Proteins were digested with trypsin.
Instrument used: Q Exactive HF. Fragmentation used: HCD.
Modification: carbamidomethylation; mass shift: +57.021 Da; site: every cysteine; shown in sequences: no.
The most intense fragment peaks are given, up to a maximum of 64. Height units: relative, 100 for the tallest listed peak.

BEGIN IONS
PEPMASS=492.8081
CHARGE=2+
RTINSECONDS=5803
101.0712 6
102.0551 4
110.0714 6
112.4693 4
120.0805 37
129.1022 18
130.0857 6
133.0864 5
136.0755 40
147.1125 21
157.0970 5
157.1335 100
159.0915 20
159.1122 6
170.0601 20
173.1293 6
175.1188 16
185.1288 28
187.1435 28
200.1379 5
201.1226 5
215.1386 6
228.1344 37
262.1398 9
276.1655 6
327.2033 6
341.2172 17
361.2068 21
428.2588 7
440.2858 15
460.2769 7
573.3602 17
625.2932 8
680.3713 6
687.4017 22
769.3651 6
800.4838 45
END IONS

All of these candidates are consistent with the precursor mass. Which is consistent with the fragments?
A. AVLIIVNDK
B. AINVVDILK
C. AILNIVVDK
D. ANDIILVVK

It is C, AILNIVVDK. How many b and y ions does each candidate match? 2 for A, 3 for B, 8 for C and 1 for D.

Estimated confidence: very high
Fragment annotation: 129.1022 is y1-H2O | 130.0857 is y1-NH3 | 147.1125 is y1 | 157.1335 is a2 | 185.1288 is b2 | 200.1379 is int(LN-CO) | 228.1344 is int(LN) | 262.1398 is y2 | 327.2033 is int(NIV) | 341.2172 is int(ILN) | 361.2068 is y3 | 440.2858 is int(LNIV) | 460.2769 is y4 | 573.3602 is y5 | 687.4017 is y6 | 800.4838 is y7